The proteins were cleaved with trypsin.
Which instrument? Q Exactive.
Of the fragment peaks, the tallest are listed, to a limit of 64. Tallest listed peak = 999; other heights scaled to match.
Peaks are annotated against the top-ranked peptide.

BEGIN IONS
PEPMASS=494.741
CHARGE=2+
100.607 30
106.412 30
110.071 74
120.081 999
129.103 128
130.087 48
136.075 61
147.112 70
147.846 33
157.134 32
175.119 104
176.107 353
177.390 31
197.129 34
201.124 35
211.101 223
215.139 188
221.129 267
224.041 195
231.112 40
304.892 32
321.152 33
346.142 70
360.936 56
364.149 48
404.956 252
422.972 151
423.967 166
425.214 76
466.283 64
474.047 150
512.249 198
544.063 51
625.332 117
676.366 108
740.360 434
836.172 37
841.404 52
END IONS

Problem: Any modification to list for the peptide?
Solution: No, none.

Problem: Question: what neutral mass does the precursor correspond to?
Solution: M = (m/z − 1.00728) × 2 = 987.467 Da.

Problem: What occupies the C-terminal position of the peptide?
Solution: The residue is arginine (R).

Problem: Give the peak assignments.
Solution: imm(F) 120.081, imm(Y) 136.075, y(1) 175.119, int IS 201.124, a(2) 221.129, b(2)-H2O 231.112, y(2)-NH3 321.152, b(3)-H2O 346.142, b(3) 364.149, y(3) 425.214, y(4) 512.249, y(5) 625.332, y(6) 740.360, y(7) 841.404

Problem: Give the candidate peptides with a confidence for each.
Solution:
- FTDISSYR [99%]

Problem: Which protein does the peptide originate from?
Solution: Trehalose-6-phosphate hydrolase (treA, P39795), residues 377 to 384.